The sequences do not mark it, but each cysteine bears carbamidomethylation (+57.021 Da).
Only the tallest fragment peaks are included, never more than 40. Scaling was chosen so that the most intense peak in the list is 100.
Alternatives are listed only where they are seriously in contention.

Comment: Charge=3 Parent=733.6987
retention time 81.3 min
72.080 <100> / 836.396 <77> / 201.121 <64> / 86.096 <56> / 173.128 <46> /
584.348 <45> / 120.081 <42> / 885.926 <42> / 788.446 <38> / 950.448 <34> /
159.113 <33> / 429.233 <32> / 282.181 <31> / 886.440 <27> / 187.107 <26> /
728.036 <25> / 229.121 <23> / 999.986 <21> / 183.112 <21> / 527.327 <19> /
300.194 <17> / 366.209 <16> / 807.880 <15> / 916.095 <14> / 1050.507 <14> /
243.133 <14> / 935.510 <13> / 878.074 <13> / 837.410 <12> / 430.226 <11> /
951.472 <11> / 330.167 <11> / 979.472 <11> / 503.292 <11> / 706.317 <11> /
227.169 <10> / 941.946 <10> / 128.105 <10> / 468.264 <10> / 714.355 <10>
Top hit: VTVEVGTQANDGAFGFGPAAIR with a sodium ion in place of a proton (+21.982 Da); the site is not settled
Estimated probability: 90%
Organism: Haloferax mediterranei
Precursor neutral mass: 2198.074 Da
Explained peaks: 527.33: y(5), 584.35: y(6) +G, 366.21: y(7) 2+ +F, 788.45: y(8) +G, 935.51: y(9) +F, 468.26: y(9) 2+, 807.88: y(16) 2+, 836.40: y(17) 2+ +G, 885.93: y(18) 2+ +V, 950.45: y(19) 2+ +E, 999.99: y(20) 2+ +V, 1050.51: y(21) 2+ +T, 201.12: b(2) +VT, 300.19: b(3) +V, 429.23: b(4) +E, 941.95: y(19)-NH3 2+, 183.11: b(2)-H2O, 282.18: b(3)-H2O, 173.13: a(2), 330.17: internal-TVE, 72.08: imm(V), 86.10: imm(L/I), 120.08: imm(F)

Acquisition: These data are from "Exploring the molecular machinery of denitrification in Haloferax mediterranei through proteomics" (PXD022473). Sample: Haloferax mediterranei ATCC 33500. Recorded for this sample: strain: R-4 (ATCC 33500); material: membrane fraction (detergent micelles); genotype: wild type; treatment: anaerobic with 50 mM nitrate (denitrifying); time: 6 days anaerobic incubation; medium: 20% salt water with 0.5% yeast extract; extract: Triton X-100 solubilised membrane proteins; method: reversed-phase peptide LC, positive ESI QTOF, Auto MS/MS. Peptides were generated by digestion with trypsin. The method of fragmentation was CID.